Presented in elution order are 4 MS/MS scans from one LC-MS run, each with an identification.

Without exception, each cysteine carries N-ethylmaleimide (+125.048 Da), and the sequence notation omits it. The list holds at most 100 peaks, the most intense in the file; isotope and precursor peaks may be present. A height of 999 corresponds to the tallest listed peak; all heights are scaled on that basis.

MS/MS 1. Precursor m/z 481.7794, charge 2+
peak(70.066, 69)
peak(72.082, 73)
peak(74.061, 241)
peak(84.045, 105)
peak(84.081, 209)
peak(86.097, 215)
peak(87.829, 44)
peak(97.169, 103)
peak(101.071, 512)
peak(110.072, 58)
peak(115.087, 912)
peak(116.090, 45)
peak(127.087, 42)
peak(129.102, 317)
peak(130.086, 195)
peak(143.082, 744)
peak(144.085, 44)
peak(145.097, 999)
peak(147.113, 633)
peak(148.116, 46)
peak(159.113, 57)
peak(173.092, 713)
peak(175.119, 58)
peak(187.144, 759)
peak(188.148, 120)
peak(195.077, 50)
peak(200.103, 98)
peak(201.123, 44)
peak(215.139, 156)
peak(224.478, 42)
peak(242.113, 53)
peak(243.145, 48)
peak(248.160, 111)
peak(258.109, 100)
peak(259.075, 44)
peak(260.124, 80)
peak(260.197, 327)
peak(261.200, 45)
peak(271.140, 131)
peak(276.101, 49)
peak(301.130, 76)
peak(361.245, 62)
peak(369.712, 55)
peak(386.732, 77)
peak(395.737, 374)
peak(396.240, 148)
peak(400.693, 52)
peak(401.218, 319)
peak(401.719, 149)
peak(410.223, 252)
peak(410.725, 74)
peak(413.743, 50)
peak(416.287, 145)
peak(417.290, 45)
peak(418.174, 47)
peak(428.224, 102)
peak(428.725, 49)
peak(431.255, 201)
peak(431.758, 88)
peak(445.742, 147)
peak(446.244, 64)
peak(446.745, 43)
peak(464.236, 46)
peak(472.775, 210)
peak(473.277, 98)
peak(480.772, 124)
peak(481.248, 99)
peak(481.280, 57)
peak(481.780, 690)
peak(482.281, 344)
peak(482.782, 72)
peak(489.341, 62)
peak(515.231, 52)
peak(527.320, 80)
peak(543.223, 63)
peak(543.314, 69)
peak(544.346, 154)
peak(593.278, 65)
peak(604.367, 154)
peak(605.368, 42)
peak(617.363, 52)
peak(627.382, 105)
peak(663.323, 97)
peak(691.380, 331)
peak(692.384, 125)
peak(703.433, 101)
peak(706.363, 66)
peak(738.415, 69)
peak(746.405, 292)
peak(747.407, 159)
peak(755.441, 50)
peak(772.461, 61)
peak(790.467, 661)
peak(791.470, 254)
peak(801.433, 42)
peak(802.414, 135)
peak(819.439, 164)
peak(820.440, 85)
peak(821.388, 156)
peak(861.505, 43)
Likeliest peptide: TASVDKLTK
Probability: 99%
PTMs: none
Matched intensity: 45%
Backbone bonds with an ion: 8 of 8
Observed mass: 961.544 Da
Peak labels: 147.113 [y1 +K] | 248.160 [y2 +T] | 361.245 [y3 +L] | 489.341 [y4 +K] | 604.367 [y5 +D] | 703.433 [y6 +V] | 790.467 [y7 +S] | 395.737 [y7++] | 861.505 [y8 +A] | 431.255 [y8++] | 173.092 [b2 +TA] | 260.124 [b3 +S] | 129.102 [y1-H2O] | 130.086 [y1-NH3] | 772.461 [y7-H2O] | 386.732 [y7-H2O++] | 242.113 [b3-H2O] | 74.061 [a1] | 145.097 [a2] | 472.775 [parent-H2O++] | 481.780 [parent++] | 72.082 [imm V] | 84.081 [imm K-NH3] | 86.097 [imm L/I] | 148.116 [y1 13C] | 396.240 [y7++ 13C] | 431.758 [y8++ 13C] | 473.277 [parent-H2O++ 13C] | 482.281 [parent++ 13C] | 482.782 [parent++ 13C2] | 605.368 [y5 13C] | 791.470 [y7 13C]
Probably co-isolated: AAQM[+15.9949]QGVLK, charge 2, m/z 481.26; its peaks: 143.082 [b2] | 260.197 [y2] | 271.140 [b3] | 416.287 [y4] | 418.174 [b4] | 544.346 [y5] | 691.380 [y6] | 819.439 [y7]

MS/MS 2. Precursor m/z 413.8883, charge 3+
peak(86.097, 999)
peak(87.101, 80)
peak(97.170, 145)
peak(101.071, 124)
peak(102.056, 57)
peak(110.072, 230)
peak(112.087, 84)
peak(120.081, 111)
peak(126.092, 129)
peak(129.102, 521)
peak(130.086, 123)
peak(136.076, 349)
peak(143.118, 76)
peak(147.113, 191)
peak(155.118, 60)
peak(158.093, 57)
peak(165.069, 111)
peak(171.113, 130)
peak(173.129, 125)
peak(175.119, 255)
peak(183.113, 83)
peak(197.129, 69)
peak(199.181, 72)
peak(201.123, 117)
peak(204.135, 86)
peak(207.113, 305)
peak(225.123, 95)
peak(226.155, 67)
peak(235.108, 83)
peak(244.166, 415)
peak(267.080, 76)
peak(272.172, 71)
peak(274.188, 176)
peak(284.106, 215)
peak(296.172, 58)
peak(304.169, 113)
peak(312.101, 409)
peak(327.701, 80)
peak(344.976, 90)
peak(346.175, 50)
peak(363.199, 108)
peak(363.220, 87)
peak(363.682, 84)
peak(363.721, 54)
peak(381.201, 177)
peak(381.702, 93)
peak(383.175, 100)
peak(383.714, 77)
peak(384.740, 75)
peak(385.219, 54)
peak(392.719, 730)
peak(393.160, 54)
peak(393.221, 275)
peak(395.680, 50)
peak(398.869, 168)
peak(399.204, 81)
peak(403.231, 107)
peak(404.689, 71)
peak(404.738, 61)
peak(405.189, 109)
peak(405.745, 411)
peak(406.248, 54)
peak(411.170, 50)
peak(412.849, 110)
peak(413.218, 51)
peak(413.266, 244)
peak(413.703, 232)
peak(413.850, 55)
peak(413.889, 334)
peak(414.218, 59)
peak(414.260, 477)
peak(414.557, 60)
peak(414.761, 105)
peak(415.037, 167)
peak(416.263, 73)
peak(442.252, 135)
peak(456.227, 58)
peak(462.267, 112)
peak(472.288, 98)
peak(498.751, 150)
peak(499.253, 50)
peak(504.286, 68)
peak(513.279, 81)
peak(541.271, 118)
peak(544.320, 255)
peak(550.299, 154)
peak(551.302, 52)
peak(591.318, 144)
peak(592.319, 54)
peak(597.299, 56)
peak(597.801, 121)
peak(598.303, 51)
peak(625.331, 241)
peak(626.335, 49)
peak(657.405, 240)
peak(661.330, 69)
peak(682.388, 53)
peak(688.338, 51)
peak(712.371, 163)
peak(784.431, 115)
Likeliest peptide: CKVPSAREPK
Probability: 99%
PTMs: only the fixed ones
Matched intensity: 23%
Backbone bonds with an ion: 4 of 9
Source protein: Exportin-1 (emb, Q9TVM2)
Observed mass: 1238.643 Da
Peak labels: 147.113 [y1 +K] | 244.166 [y2 +P] | 784.431 [y7] | 392.719 [y7++] | 442.252 [y8++ +V] | 456.227 [b3 +CKV] | 498.751 [b8++] | 129.102 [y1-H2O] | 130.086 [y1-NH3] | 226.155 [y2-H2O] | 383.714 [y7-H2O++] | 413.889 [parent+++] | 102.056 [imm E] | 112.087 [imm R-NH3] | 393.221 [y7++ 13C] | 499.253 [b8++ 13C]

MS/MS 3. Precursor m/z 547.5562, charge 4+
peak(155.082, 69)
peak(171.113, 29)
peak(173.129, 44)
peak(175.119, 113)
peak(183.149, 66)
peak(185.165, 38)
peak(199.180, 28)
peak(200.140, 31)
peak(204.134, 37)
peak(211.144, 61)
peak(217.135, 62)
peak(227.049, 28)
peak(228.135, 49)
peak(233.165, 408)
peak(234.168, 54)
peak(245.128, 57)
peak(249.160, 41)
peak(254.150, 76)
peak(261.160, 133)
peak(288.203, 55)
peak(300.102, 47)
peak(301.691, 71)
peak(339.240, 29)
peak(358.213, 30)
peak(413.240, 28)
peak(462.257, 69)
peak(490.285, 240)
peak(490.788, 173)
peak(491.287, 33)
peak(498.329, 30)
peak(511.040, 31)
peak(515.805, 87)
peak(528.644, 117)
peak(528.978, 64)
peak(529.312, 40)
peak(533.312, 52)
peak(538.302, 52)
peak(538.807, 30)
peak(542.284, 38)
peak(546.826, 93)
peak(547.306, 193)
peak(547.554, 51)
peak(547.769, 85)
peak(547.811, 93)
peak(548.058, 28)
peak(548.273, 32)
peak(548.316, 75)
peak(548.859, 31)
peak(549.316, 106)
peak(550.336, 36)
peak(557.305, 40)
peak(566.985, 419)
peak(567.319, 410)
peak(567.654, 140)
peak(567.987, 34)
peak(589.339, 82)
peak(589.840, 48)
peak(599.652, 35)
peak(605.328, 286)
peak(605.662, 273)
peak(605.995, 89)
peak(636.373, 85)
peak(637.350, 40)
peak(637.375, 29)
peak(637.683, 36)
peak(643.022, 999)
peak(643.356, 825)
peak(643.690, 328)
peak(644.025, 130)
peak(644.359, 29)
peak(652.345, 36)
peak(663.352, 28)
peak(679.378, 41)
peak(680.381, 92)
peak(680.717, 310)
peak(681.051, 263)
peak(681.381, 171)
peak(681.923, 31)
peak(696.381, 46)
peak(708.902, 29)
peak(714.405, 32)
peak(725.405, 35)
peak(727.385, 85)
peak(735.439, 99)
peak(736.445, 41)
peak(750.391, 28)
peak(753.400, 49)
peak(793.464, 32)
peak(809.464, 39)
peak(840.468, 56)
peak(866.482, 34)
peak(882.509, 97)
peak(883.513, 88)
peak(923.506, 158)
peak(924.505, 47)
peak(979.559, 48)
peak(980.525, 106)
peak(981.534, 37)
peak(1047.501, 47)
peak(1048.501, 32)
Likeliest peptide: FLIDDRLHFSVLELSARR
Probability: 99%
PTMs: none
Matched intensity: 59%
Backbone bonds with an ion: 10 of 17
Observed mass: 2186.196 Da
Peak labels: 175.119 [y1 +R] | 301.691 [y5++] | 515.805 [y9++] | 589.339 [y10++ +F] | 714.405 [y12++ +LH] | 528.644 [y13+++ +R] | 605.328 [y15+++ +DD] | 643.022 [y16+++ +I] | 680.717 [y17+++ +L] | 261.160 [b2 +FL] | 566.985 [b14+++] | 663.352 [b11-H2O++] | 233.165 [a2] | 547.554 [parent++++] | 234.168 [a2 13C] | 528.978 [y13+++ 13C] | 529.312 [y13+++ 13C2] | 567.319 [b14+++ 13C] | 567.654 [b14+++ 13C2] | 567.987 [b14+++ 13C3] | 589.840 [y10++ 13C] | 605.662 [y15+++ 13C] | 605.995 [y15+++ 13C2] | 643.356 [y16+++ 13C] | 643.690 [y16+++ 13C2] | 644.025 [y16+++ 13C3] | 681.051 [y17+++ 13C] | 681.381 [y17+++ 13C2]

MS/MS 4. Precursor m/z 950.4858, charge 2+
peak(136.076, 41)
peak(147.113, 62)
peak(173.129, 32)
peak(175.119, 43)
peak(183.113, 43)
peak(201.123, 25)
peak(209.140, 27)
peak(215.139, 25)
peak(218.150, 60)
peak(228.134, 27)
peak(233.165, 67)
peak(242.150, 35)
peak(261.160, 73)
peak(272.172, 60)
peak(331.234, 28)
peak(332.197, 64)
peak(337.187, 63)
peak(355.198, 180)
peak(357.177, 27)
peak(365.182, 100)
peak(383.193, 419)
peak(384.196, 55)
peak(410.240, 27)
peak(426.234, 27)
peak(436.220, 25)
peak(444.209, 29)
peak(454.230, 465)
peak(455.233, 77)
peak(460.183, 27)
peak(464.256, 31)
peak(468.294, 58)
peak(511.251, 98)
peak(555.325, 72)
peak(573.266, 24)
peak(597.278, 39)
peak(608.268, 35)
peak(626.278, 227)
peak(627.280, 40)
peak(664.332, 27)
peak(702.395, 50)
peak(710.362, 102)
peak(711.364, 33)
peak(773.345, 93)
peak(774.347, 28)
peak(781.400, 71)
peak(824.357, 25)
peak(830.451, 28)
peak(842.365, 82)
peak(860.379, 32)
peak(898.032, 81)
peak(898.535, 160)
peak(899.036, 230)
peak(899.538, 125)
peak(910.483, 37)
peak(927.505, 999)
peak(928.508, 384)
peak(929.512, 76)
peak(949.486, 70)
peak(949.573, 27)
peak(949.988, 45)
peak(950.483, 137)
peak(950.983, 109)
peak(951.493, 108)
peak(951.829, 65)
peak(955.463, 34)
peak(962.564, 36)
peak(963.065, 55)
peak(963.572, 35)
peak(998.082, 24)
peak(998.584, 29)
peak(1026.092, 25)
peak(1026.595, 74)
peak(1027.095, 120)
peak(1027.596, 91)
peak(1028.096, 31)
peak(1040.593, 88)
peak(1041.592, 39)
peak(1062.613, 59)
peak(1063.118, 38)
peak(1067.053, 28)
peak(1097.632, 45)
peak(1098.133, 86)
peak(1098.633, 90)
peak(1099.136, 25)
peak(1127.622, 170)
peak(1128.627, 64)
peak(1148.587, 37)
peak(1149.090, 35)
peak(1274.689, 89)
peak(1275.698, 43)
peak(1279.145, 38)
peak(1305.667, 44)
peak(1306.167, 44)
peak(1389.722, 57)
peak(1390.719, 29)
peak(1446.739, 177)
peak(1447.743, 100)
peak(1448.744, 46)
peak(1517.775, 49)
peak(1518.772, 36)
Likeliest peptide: [-17.0265]-QASLAGDFSIPQFSHIAK
Probability: 99%
PTMs: cyclisation to pyroglutamate on the N-terminus
Matched intensity: 66%
Backbone bonds with an ion: 14 of 17
Observed mass: 1898.957 Da
Peak labels: 147.113 [y1 +K] | 218.150 [y2 +A] | 331.234 [y3 +I] | 468.294 [y4 +H] | 555.325 [y5 +S] | 702.395 [y6 +F] | 830.451 [y7 +Q] | 927.505 [y8 +P] | 1040.593 [y9 +I] | 1127.622 [y10 +S] | 1274.689 [y11 +F] | 1389.722 [y12 +D] | 1446.739 [y13 +G] | 1517.775 [y14 +A] | 383.193 [b4] | 454.230 [b5 +A] | 511.251 [b6 +G] | 626.278 [b7 +D] | 773.345 [b8 +F] | 860.379 [b9 +S] | 201.123 [y2-NH3] | 910.483 [y8-NH3] | 365.182 [b4-H2O] | 436.220 [b5-H2O] | 608.268 [b7-H2O] | 842.365 [b9-H2O] | 355.198 [a4] | 426.234 [a5] | 950.483 [parent++] | 242.150 [internal-LAG] | 357.177 [internal-LAGD] | 597.278 [internal-PQFSH] | 710.362 [internal-PQFSHI] | 384.196 [b4 13C] | 455.233 [b5 13C] | 627.280 [b7 13C] | 711.364 [internal-PQFSHI 13C] | 774.347 [b8 13C] | 928.508 [y8 13C] | 929.512 [y8 13C2] | 950.983 [parent++ 13C] | 951.493 [parent++ 13C2] | 1041.592 [y9 13C] | 1128.627 [y10 13C] | 1275.698 [y11 13C] | 1390.719 [y12 13C] | 1447.743 [y13 13C] | 1448.744 [y13 13C2] | 1518.772 [y14 13C]

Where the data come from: Taxonomy: Drosophila melanogaster. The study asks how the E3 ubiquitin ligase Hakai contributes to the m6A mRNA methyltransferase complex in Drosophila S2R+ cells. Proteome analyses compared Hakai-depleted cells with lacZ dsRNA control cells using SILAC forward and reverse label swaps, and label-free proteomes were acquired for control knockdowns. The sample: strain: S2R+; material: cells; genotype: control knockdown (lacZ dsRNA). Cleavage enzyme: trypsin. Fragmentation by HCD; spectra measured on Q Exactive Plus.